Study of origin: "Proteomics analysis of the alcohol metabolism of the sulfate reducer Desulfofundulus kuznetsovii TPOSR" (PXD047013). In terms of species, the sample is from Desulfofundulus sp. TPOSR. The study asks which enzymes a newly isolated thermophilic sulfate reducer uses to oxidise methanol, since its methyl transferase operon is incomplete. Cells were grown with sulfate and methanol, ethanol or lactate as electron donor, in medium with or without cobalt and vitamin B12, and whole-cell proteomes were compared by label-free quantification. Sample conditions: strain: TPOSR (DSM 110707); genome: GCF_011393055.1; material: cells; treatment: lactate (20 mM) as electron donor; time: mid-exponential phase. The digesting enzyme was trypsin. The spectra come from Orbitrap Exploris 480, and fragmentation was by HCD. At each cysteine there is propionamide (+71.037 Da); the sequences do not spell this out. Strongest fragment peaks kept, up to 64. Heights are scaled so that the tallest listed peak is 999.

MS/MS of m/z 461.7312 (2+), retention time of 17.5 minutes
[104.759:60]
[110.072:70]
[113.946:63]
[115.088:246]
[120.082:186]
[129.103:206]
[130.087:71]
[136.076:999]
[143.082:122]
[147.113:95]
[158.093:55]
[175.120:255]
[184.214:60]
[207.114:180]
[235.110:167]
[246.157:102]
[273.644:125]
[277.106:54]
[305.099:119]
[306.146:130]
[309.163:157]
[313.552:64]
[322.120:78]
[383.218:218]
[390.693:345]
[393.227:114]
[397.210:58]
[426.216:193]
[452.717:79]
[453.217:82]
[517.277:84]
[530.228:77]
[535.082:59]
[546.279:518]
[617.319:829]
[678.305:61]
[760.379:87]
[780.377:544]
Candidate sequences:
1. AAYAYHAR, 99%
PTMs: none
Monoisotopic mass: 921.4457 Da
Bond coverage: 7 of 7
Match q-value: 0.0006
Precursor neutral mass: 921.448 Da
Peptide ends: one end was not made by the enzyme
Order not shown by the fragments: none
Identified fragments:
- y1, 175.120
- y2, 246.157
- y3, 383.218
- y4, 546.279
- y4++, 273.644
- y5, 617.319
- y5++, 309.163
- y6, 780.377
- y6++, 390.693
- y7++, 426.216
- b2, 143.082
- b3, 306.146
- y1-NH3, 158.093
- a2, 115.088
- prec-NH3++, 453.217
- internal AY-CO, 207.114
- internal AY, 235.110
- immonium H, 110.072
- immonium Y, 136.076